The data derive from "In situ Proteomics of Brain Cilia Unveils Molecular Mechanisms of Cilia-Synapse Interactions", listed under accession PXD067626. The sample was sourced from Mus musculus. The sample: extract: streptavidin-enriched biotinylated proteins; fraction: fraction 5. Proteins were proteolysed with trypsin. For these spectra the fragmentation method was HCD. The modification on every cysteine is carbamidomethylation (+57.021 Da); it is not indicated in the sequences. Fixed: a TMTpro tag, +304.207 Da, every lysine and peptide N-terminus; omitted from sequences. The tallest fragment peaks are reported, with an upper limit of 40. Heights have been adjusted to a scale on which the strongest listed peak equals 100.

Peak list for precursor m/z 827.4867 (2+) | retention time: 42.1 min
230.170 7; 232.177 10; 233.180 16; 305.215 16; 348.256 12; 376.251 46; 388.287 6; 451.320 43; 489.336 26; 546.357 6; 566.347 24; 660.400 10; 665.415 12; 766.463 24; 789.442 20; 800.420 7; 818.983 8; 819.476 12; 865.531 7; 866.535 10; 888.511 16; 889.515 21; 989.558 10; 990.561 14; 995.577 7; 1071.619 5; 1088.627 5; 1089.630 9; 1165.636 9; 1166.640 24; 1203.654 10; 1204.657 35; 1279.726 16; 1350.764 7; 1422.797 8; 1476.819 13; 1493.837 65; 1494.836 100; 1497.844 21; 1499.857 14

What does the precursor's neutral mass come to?
1652.959 Da, i.e. (m/z − 1.00728) × 2.

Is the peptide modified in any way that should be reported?
No reportable modification.

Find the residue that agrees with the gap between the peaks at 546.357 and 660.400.
Peak-to-peak difference 114.043; matches asparagine (N), residue mass 114.043.

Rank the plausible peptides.
AIGNEVTVDK (99%)

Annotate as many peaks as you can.
tag ion 305.215
a1 348.256
b1 376.251
y1 451.320
b2 489.336
b3 546.357
y2 566.347
b4 660.400
y3 665.415
y4 766.463
b5 789.442
y5 865.531
b6 888.511
b7 989.558
b8 1088.627
y8 1165.636
b9 1203.654